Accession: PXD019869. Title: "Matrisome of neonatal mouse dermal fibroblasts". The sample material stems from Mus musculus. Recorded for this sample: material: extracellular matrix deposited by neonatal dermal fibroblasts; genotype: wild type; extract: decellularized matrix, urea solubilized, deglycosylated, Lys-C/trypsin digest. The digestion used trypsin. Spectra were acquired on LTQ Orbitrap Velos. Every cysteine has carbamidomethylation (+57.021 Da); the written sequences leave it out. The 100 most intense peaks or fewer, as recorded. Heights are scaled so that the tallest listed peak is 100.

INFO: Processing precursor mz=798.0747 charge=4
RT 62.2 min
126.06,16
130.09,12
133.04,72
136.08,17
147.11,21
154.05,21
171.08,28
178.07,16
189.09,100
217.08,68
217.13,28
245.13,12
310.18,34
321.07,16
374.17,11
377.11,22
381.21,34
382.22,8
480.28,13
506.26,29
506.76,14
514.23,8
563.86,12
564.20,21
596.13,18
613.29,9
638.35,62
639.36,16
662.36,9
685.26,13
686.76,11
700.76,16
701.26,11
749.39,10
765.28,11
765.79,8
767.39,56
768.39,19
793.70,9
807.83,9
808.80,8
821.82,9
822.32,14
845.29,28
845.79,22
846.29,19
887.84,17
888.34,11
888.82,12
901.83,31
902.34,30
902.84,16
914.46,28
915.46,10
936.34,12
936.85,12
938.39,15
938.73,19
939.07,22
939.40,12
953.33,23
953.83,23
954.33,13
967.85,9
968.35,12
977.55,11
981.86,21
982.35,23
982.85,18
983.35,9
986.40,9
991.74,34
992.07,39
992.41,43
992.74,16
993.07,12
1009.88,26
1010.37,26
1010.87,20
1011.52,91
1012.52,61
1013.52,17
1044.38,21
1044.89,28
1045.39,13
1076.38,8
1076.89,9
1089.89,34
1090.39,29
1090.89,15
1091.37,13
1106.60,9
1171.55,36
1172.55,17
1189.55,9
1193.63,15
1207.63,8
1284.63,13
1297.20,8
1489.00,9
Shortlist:
#1 SECCCDGGRGWGPHCEICPFEGTVAYK (confidence 0.99)
Modified residues: only the fixed ones; Formula: C132H193N39O44S5; Error: +0.9 ppm; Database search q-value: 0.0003; Observed mass: 3188.270 Da
Explained peaks:
* 147.11 = y1
* 310.18 = y2
* 381.21 = y3
* 480.28 = y4
* 638.35 = y6
* 767.39 = y7
* 914.46 = y8
* 1011.52 = y9
* 506.26 = y9++
* 1171.55 = y10
* 1284.63 = y11
* 1189.55 = y21++
* 938.39 = y24+++
* 991.74 = y25+++
* 217.08 = b2
* 377.11 = b3
* 808.80 = b14++
* 888.82 = b15++
* 953.33 = b16++
* 1009.88 = b17++
* 1089.89 = b18++
* 130.09 = y1-NH3
* 749.39 = y7-H2O
* 189.09 = a2
* 217.13 = PF-CO internal
* 245.13 = PF internal
* 321.07 = CC internal
* 374.17 = PFE internal
* 596.13 = CCCD internal
* 133.04 = Imm-C(cam)
* 136.08 = Imm-Y
* 382.22 = y3 isotope
* 506.76 = y9++ isotope
* 639.36 = y6 isotope
* 768.39 = y7 isotope
* 915.46 = y8 isotope
* 938.73 = y24+++ isotope
* 939.07 = y24+++ 2nd isotope
* 939.40 = y24+++ 3rd isotope
* 953.83 = b16++ isotope
* 954.33 = b16++ 2nd isotope
* 992.07 = y25+++ isotope
* 992.41 = y25+++ 2nd isotope
* 992.74 = y25+++ 3rd isotope
* 1012.52 = y9 isotope
* 1013.52 = y9 2nd isotope
* 1090.39 = b18++ isotope
* 1090.89 = b18++ 2nd isotope
* 1172.55 = y10 isotope